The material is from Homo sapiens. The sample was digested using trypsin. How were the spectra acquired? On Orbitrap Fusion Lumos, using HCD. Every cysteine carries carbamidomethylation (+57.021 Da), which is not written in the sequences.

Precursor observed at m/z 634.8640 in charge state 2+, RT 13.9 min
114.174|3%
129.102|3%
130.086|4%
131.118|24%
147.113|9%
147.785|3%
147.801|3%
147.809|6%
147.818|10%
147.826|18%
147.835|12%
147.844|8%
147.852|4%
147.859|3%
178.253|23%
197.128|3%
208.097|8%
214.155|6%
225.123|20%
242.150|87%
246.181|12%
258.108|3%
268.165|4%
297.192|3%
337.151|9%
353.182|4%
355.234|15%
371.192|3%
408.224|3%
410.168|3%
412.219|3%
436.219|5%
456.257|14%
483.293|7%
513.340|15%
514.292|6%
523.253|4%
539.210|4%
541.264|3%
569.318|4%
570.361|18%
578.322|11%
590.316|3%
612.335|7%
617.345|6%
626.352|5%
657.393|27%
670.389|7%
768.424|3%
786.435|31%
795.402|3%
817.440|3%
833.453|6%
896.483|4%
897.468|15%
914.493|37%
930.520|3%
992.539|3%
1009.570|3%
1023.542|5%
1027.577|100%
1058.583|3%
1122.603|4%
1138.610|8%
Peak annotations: 147.113 y1 +K | 246.181 y2 +V | 513.340 y5 +PGL | 570.361 y6 +G | 657.393 y7 +S | 786.435 y8 +E | 914.493 y9 +Q | 1027.577 y10 +L | 514.292 y10^2+ | 578.322 y11^2+ +Q | 242.150 b2 +LQ | 355.234 b3 +L | 483.293 b4 +Q | 612.335 b5 +E | 1023.542 b10 | 129.102 y1-H2O | 130.086 y1-NH3 | 768.424 y8-H2O | 896.483 y9-H2O | 897.468 y9-NH3 | 1009.570 y10-H2O | 1138.610 y11-NH3 | 569.318 y11-H2O^2+ | 225.123 b2-NH3 | 214.155 a2 | 626.352 precursor-NH3^2+ | 258.108 internal QE | 268.165 internal PGL | 353.182 internal LQE-H2O | 371.192 internal LQE
Candidates:
  LQLQESGPGLVK | 99%
PTMs: none; Calculated monoisotopic mass: 1267.7136 Da; Matched intensity: 68%; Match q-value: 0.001